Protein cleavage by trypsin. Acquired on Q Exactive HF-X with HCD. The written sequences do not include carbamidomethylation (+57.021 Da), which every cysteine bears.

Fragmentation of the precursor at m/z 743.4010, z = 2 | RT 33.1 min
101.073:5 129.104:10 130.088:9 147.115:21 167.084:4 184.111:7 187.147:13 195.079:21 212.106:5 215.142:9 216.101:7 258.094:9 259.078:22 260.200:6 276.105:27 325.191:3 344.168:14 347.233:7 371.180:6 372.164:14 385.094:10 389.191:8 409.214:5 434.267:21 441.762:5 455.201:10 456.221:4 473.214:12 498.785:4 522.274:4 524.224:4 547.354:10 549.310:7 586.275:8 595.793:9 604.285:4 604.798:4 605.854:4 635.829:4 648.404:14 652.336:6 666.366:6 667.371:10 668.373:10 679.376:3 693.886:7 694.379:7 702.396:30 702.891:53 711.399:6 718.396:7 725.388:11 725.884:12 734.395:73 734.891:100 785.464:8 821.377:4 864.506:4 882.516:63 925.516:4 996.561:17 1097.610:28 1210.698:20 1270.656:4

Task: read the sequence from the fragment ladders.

Precursor: m/z 743.4010; charge: 2+; neutral mass: 1484.787 Da.

y ladder (C-terminus first), start = water + proton (19.018):
y1 147.115: +128.097 = K
y2 260.200: +113.085 = L/I
y3 347.233: +87.033 = S
y4 434.267: +87.034 = S
y5 547.354: +113.087 = L/I
y6 648.404: +101.050 = T
y7 785.464: +137.060 = H
y8 882.516: +97.052 = P
y9 996.561: +114.045 = N
y10 1097.610: +101.049 = T
y11 1210.698: +113.088 = L/I
MH+ minus the last y ion: 275.10 = a gap that fits M(+15.99) + Q (order open)

b series, read from the N-terminus, starting from a proton (1.007):
b2 276.105: +275.098 = a gap that fits M(+15.99) + Q (order open)
b3 389.191: +113.086 = L/I
b5 604.285: +215.094 = a gap that fits N + T, or Q + S (order open)

Reading, N- to C-terminus: {275.098}LTNPHTLSSLK (unresolved stretches are given as masses). Each L may be isoleucine.

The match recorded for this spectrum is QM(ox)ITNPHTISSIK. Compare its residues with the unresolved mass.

QM(ox) weighs 275.094, for the gap of 275.098.
Its calculated mass is 1484.766 Da, and the precursor gives 1484.787.

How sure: near certain
Ions assigned: 734.891 = precursor-NH3^2+, 734.395 = precursor-H2O^2+, 882.516 = y8, 1097.610 = y10, 276.105 = b2, 259.078 = b2-NH3, 147.115 = y1, 434.267 = y4, 1210.698 = y11, 996.561 = y9, 372.164 = b3-NH3, 648.404 = y6, 187.147 = internal IT-CO, 473.214 = b4-NH3, 547.354 = y5, 129.104 = y1-H2O, 258.094 = b2-H2O, 215.142 = internal IT, 130.088 = y1-NH3, 389.191 = b3, 586.275 = b5-H2O, 785.464 = y7, 347.233 = y3, 216.101 = internal TN, 549.310 = y10^2+, 711.399 = precursor-CH4SO^2+, 260.200 = y2, 371.180 = b3-H2O, 441.762 = y8^2+, 212.106 = b2-CH4SO, 101.073 = a1, 498.785 = y9^2+, 605.854 = y11^2+, 604.798 = b11-H2O^2+, 864.506 = y8-H2O, 821.377 = b7-NH3, 604.285 = b5, 679.376 = y12^2+, 325.191 = b3-CH4SO